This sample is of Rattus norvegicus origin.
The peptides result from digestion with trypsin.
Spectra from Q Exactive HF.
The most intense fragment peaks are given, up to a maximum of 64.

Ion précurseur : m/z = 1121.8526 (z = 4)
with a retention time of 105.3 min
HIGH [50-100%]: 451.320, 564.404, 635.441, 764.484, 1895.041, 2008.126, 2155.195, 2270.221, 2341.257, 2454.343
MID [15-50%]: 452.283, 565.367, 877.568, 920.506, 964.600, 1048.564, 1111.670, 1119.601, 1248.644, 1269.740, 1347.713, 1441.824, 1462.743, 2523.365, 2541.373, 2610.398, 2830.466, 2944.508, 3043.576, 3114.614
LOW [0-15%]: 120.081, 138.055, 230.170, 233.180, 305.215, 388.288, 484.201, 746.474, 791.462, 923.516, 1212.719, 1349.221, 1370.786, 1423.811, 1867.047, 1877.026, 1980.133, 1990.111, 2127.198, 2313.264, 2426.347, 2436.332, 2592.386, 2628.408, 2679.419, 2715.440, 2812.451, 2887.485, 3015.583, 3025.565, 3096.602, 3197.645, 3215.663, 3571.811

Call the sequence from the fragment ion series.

The neutral mass is 4483.381 Da for the 4+ precursor at m/z 1121.8526.

y-ion series, C-terminus onward, starting at 19.018 (water plus a proton):
y1 451.320: +432.302 = K(+304.21)
y2 564.404: +113.084 = L/I
y3 635.441: +71.037 = A
y4 764.484: +129.043 = E
y5 877.568: +113.084 = L/I
y6 964.600: +87.032 = S
y7 1111.670: +147.070 = F
y8 1212.719: +101.049 = T
y9 1269.740: +57.021 = G
y10 1370.786: +101.046 = T
y11 1441.824: +71.038 = A
Going from the last y ion to the whole peptide (MH+): 3042.56 = a gap, not read here

Here is the b series, read from the N-terminus and starting from a proton (1.007):
b1 452.283: +451.276 = F with the terminal +304.21
b2 565.367: +113.084 = L/I
b4 791.462: +226.095 = a mass that would fit E + P
b5 920.506: +129.044 = E
b6 1048.564: +128.058 = Q
b7 1119.601: +71.037 = A
b8 1248.644: +129.043 = E
b9 1347.713: +99.069 = V
b10 1462.743: +115.030 = D
b11 1895.041: +432.298 = K(+304.21)
b12 2008.126: +113.085 = L/I
b13 2155.195: +147.069 = F
b14 2270.221: +115.026 = D
b15 2341.257: +71.036 = A
b16 2454.343: +113.086 = L/I
b17 2541.373: +87.030 = S
b18 2628.408: +87.035 = S
b19 2715.440: +87.032 = S
b20 2830.466: +115.026 = D
b21 2887.485: +57.019 = G
b22 2944.508: +57.023 = G
b23 3043.576: +99.068 = V
b24 3114.614: +71.038 = A
b25 3215.663: +101.049 = T

Sequence with mass gaps: [TMTpro]-FL(226.095 Da)EQAEVDK[TMTpro]LFDALSSSDGGVATGTFSLEALK[TMTpro]. Read L as L or I.

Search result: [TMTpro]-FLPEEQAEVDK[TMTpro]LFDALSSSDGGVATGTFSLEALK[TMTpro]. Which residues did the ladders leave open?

Gap 226.095 -> PE (226.095)
Whole peptide: calculated 4483.383 Da, measured 4483.381.

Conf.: 0.99
Peak identities:
- immonium F, 120.081
- tag ion, 305.215
- y1, 451.320
- b1, 452.283
- internal-PEEQ, 484.201
- y2, 564.404
- b2, 565.367
- y3, 635.441
- y4-H2O, 746.474
- y4, 764.484
- b4, 791.462
- y5, 877.568
- b5, 920.506
- y6, 964.600
- b6, 1048.564
- y7, 1111.670
- b7, 1119.601
- y8, 1212.719
- b8, 1248.644
- y9, 1269.740
- b9, 1347.713
- b19-H2O^2+, 1349.221
- y10, 1370.786
- y11-H2O, 1423.811
- y11, 1441.824
- b10, 1462.743
- a11, 1867.047
- b11-H2O, 1877.026
- b11, 1895.041
- a12, 1980.133
- b12-H2O, 1990.111
- b12, 2008.126
- a13, 2127.198
- b13, 2155.195
- b14, 2270.221
- a15, 2313.264
- b15, 2341.257
- a16, 2426.347
- b16-H2O, 2436.332
- b16, 2454.343
- b17-H2O, 2523.365
- b17, 2541.373
- b18-H2O, 2610.398
- b18, 2628.408
- b19, 2715.440
- b20-H2O, 2812.451
- b20, 2830.466
- b21, 2887.485
- b22, 2944.508
- a23, 3015.583
- b23-H2O, 3025.565
- b23, 3043.576
- b24-H2O, 3096.602
- b24, 3114.614
- b25-H2O, 3197.645
- b25, 3215.663